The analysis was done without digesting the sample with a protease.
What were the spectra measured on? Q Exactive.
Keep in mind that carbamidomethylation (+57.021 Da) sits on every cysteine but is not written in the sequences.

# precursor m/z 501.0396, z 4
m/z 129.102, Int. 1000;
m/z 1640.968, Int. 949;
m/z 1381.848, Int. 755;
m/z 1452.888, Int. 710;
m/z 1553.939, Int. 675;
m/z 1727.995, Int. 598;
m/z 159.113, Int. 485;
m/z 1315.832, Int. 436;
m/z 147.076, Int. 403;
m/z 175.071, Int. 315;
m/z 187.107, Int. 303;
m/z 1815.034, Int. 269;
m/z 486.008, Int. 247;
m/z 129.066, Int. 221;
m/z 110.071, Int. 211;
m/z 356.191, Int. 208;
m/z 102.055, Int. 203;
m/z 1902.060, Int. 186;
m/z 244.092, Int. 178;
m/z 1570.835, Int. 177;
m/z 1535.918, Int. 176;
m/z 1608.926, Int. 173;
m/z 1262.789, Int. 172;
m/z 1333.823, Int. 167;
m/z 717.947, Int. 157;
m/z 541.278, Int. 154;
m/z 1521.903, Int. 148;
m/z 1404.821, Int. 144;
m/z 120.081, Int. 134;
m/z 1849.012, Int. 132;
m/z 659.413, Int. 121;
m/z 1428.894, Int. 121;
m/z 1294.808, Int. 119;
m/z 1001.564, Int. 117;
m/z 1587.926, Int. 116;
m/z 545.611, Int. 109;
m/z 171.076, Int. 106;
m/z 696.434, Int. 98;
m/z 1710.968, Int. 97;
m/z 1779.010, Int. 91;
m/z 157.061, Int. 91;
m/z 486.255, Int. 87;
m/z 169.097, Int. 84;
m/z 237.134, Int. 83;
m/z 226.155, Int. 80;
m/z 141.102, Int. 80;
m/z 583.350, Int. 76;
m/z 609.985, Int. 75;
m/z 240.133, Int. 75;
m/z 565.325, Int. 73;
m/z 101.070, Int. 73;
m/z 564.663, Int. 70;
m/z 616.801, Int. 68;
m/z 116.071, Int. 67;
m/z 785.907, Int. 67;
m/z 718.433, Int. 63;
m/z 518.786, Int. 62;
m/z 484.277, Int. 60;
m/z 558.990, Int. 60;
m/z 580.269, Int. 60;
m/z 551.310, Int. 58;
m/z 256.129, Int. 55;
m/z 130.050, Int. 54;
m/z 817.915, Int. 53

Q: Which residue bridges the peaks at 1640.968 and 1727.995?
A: Spacing 87.027 -> serine (S), residue mass 87.032.

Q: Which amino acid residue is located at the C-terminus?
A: T, that is, threonine.

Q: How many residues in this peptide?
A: It contains 20 residues.

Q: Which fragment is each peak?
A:
356.191,y3
583.350,y5
696.434,y6
1294.808,y12
1381.848,y13
1452.888,y14
1553.939,y15
1640.968,y16
1727.995,y17
1815.034,y18
1902.060,y19
187.107,b2
102.055,y1-H2O
717.947,y14-H2O(2+)
718.433,y14-NH3(2+)
1535.918,y15-H2O
1710.968,y17-NH3
169.097,b2-H2O
256.129,b3-H2O
159.113,a2
147.076,int SS-CO
157.061,int SS-H2O
175.071,int SS
237.134,int HV
110.071,imm. H

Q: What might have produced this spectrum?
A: VSSSSTASASAKKIIVKHVT
How sure: 99%

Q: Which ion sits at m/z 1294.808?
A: The ion observed at m/z 1294.808 is y12. It represents the last 12 residues (ASAKKIIVKHVT), charge 1+.

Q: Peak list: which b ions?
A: b2.

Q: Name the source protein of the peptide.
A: Hydroxyacyl-coenzyme A dehydrogenase, mitochondrial (HADH, Q16836), residues 12 to 31.

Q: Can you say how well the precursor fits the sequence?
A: Against the calculated m/z of 501.0389, the error is +1.3 ppm.